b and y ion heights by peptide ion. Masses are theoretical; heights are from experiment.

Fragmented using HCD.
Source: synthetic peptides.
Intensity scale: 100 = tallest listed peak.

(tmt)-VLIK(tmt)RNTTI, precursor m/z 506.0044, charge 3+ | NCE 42
132.102|22 y1;
233.150|24 y2;
329.239|78 b1;
334.197|1 y3;
442.323|94 b2;
456.836|100 b4++;
481.303|6 y6++;
534.887|10 b5++;
537.845|20 y7++;
555.407|18 b3;
591.908|4 b6++;
594.387|26 y8++;
604.341|5 y5;
961.599|2 y6;
1074.683|3 y7;
1187.767|6 y8

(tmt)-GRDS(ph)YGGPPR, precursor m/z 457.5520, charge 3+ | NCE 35
175.119|82 y1;
185.116|10 y3++;
222.150|13 b2++;
272.172|25 y2;
279.664|100 b3++;
363.163|9 b4++;
369.224|27 y3;
426.246|39 y4;
473.205|11 b6++;
483.267|71 y5;
501.716|31 b7++;
646.331|31 y6

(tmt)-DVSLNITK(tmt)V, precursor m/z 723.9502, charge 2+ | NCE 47
345.197|100 b1;
444.266|24 b2;
475.344|10 y2;
531.298|35 b3;
576.392|10 y3;
644.382|12 b4;
689.476|2 y4;
758.425|23 b5;
803.519|2 y5;
871.509|3 b6;
972.556|1 b7